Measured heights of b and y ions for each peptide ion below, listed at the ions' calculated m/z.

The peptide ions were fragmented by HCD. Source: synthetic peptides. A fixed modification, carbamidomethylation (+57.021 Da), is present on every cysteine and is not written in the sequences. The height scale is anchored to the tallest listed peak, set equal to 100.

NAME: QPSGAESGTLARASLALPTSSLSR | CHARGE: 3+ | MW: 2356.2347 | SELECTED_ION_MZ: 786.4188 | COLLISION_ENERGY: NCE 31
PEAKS
175.119 / 11 y1
226.119 / 4 b2
313.151 / 2 b3
374.203 / 21 y7++
430.745 / 2 y8++
462.267 / 3 y4
549.299 / 9 y5
650.347 / 11 y6
679.891 / 2 y13++
715.410 / 6 y14++
747.400 / 100 y7
771.952 / 10 y15++
822.476 / 8 y16++
850.986 / 39 y17++
860.484 / 15 y8
894.502 / 79 y18++
931.521 / 16 y9
959.024 / 63 y19++
994.542 / 20 y20++
1023.053 / 20 y21++
1044.605 / 4 y10
1066.569 / 68 y22++
1115.095 / 3 y23++
1131.637 / 4 y11
1202.674 / 5 y12

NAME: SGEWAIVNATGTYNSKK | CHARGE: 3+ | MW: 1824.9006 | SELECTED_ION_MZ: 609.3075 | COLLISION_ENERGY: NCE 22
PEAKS
145.061 / 20 b2
147.113 / 4 y1
274.103 / 38 b3
460.183 / 15 b4
485.254 / 3 y9++
531.220 / 8 b5
542.275 / 11 y10++
591.809 / 42 y11++
639.346 / 4 y5
644.304 / 5 b6
648.351 / 54 y12++
683.870 / 99 y13++
776.910 / 100 y14++
797.415 / 8 y7
841.431 / 19 y15++
869.942 / 5 y16++
1083.543 / 3 y10

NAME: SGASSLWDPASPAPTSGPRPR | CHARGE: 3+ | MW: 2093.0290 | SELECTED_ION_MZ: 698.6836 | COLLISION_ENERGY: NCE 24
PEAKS
145.061 / 4 b2
175.119 / 1 y1
216.098 / 7 b3
272.172 / 1 y2
303.130 / 5 b4
390.162 / 4 b5
434.243 / 1 y8++
503.246 / 9 b6
518.288 / 6 y10++
561.804 / 3 y11++
597.323 / 2 y12++
645.849 / 100 y13++
689.325 / 6 b7
703.363 / 47 y14++
796.402 / 80 y15++
804.352 / 6 b8
852.944 / 17 y16++
896.460 / 16 y17++
939.977 / 11 y18++
972.442 / 1 b10
975.495 / 2 y19++
1059.474 / 1 b11

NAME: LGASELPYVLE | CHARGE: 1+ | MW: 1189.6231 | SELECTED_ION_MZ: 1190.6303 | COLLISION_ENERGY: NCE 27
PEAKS
242.150 / 1 b3
329.182 / 2 b4
458.225 / 17 b5
523.276 / 1 y4
571.309 / 24 b6
620.329 / 100 y5
668.361 / 4 b7
733.413 / 13 y6
831.425 / 15 b8
930.493 / 42 b9
949.488 / 1 y8
1020.525 / 1 y9
1043.577 / 13 b10

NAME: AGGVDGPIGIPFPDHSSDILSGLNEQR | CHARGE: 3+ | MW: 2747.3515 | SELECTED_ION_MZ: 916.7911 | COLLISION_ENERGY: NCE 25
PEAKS
129.066 / 1 b2
175.119 / 2 y1
186.087 / 9 b3
285.156 / 16 b4
303.178 / 5 y2
400.183 / 24 b5
402.204 / 1 y7++
432.220 / 1 y3
457.204 / 11 b6
458.746 / 1 y8++
546.263 / 4 y4
554.257 / 1 b7
659.347 / 2 y5
659.833 / 1 y12++
667.341 / 13 b8
715.857 / 1 b15++
716.369 / 8 y6
724.362 / 6 b9
728.363 / 4 y13++
759.373 / 1 b16++
785.876 / 1 y14++
802.889 / 1 b17++
803.401 / 15 y7
834.403 / 24 y15++
837.446 / 22 b10
860.402 / 3 b18++
907.937 / 5 y16++
916.485 / 9 y8
934.499 / 1 b11
956.463 / 100 y17++
973.486 / 3 b20++
1013.005 / 8 y18++
1017.002 / 1 b21++
1029.569 / 4 y9
1041.516 / 32 y19++
1081.568 / 2 b12
1098.058 / 2 y20++
1102.055 / 1 b23++
1144.596 / 2 y10
1146.585 / 22 y21++
1175.095 / 22 y22++
1223.598 / 2 b25++
1231.628 / 2 y11
1232.609 / 24 y23++
1282.143 / 1 y24++
1310.654 / 1 y25++
1318.660 / 2 y12
1455.719 / 1 y13
1667.798 / 1 y15
1911.920 / 1 y17

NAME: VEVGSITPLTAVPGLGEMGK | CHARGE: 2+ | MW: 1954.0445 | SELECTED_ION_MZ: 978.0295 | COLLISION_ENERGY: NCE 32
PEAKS
147.113 / 1 y1
204.134 / 3 y2
229.118 / 20 b2
328.187 / 3 b3
335.175 / 4 y3
385.208 / 3 b4
464.217 / 1 y4
472.240 / 5 b5
521.239 / 7 y5
634.323 / 3 y6
635.347 / 2 y13++
685.871 / 1 y14++
686.372 / 5 b7
691.344 / 3 y7
788.397 / 100 y8
887.466 / 11 y9
958.503 / 7 y10
1059.550 / 7 y11
1068.594 / 1 b11
1172.634 / 3 y12
1269.687 / 35 y13
1370.735 / 13 y14
1483.819 / 1 y15
1627.872 / 2 y17

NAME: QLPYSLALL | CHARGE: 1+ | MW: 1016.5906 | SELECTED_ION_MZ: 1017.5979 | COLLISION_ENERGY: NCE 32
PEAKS
242.150 / 62 b2
245.186 / 17 y2
339.203 / 37 b3
589.298 / 36 b5
702.382 / 30 b6
773.419 / 94 b7
776.455 / 100 y7
886.503 / 22 b8

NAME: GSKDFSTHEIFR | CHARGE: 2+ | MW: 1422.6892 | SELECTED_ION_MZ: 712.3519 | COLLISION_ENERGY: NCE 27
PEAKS
175.119 / 26 y1
273.156 / 14 b3
322.187 / 28 y2
388.183 / 62 b4
435.271 / 20 y3
518.764 / 10 y8++
535.251 / 34 b5
564.314 / 24 y4
576.278 / 32 y9++
622.283 / 11 b6
640.325 / 58 y10++
683.841 / 39 y11++
701.373 / 50 y5
723.331 / 9 b7
802.421 / 40 y6
860.390 / 10 b8
889.453 / 100 y7
989.432 / 13 b9
1036.521 / 86 y8
1102.516 / 15 b10
1151.548 / 100 y9
1249.585 / 12 b11
1279.643 / 5 y10

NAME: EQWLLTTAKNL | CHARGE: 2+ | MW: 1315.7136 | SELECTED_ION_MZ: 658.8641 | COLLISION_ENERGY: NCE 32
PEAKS
132.102 / 24 y1
246.145 / 20 y2
258.108 / 100 b2
374.240 / 44 y3
444.188 / 47 b3
445.277 / 25 y4
546.325 / 31 y5
593.317 / 2 b10++
647.372 / 69 y6
670.356 / 6 b5
760.456 / 72 y7
771.404 / 3 b6
873.540 / 34 y8
943.488 / 2 b8
1059.620 / 39 y9
1185.626 / 3 b10

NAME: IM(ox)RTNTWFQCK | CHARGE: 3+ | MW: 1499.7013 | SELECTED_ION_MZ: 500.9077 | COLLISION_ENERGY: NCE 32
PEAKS
147.113 / 22 y1
259.641 / 2 b4++
261.127 / 2 b2
291.639 / 8 y4++
307.143 / 77 y2
316.663 / 11 b5++
367.187 / 7 b6++
435.202 / 23 y3
435.202 / 23 y6++
460.226 / 4 b7++
518.276 / 4 b4
582.270 / 100 y4
620.798 / 12 y9++
632.318 / 17 b5
694.316 / 32 y10++
733.366 / 46 b6
768.350 / 21 y5
869.397 / 4 y6
919.445 / 4 b7
1066.514 / 1 b8

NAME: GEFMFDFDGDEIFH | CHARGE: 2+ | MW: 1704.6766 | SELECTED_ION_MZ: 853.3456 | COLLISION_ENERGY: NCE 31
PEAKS
156.077 / 52 y1
187.071 / 30 b2
303.145 / 45 y2
334.140 / 100 b3
416.229 / 10 y3
465.180 / 11 b4
545.272 / 11 y4
612.249 / 3 b5
660.299 / 5 y5
717.320 / 30 y6
832.347 / 27 y7
979.416 / 30 y8
1094.443 / 50 y9
1241.511 / 46 y10
1372.551 / 11 y11

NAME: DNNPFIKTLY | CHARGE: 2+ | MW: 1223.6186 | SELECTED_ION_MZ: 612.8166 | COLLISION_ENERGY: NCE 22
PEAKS
182.081 / 99 y1
230.077 / 68 b2
295.165 / 17 y2
344.120 / 44 b3
392.734 / 1 y6++
396.213 / 7 y3
441.173 / 4 b4
441.260 / 20 y7++
465.738 / 15 b8++
498.282 / 38 y8++
522.280 / 27 b9++
524.308 / 58 y4
555.303 / 2 y9++
588.241 / 9 b5
637.392 / 13 y5
701.325 / 24 b6
784.460 / 11 y6
829.420 / 3 b7
881.513 / 100 y7
930.468 / 26 b8
995.556 / 10 y8
1043.552 / 51 b9